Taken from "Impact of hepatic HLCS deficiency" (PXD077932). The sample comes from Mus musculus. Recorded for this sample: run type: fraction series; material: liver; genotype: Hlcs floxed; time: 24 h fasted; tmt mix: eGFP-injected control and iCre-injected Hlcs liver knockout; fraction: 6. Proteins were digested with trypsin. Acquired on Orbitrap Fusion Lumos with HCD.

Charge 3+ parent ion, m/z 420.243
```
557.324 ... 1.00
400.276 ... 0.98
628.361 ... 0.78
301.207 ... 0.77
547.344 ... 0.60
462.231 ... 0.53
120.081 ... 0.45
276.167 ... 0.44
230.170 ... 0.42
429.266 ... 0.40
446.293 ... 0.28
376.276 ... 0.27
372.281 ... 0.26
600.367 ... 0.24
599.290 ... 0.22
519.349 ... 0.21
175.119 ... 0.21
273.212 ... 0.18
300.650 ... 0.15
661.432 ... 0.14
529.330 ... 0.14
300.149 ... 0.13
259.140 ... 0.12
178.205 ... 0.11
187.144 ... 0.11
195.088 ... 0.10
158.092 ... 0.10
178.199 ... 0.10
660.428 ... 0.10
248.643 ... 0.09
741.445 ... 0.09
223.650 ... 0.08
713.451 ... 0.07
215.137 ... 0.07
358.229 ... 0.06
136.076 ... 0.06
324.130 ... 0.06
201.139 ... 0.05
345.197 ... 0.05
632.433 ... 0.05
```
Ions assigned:
y1	175.119
y2	276.167
y4	462.231
y5	599.290
y5++	300.149
b1	301.207
b2	400.276
b3	547.344
b4	660.428
y1-NH3	158.092
y2-NH3	259.140
b3-H2O	529.330
a1	273.212
a2	372.281
a3	519.349
a4	632.433
int. HG	195.088
int. HGE	324.130
immonium F	120.081
tag ion	230.170
Proposed sequence: (+229.16)-AVFLHGETR (99%)
Formula: C54[13C]4H92N15[15N]O15
Calculated mass: 1257.7033 Da
Explained intensity: 59%
Protein: Ribonuclease P protein subunit p30 (Rpp30, O88796)
Location: 227-235
Species: Mus musculus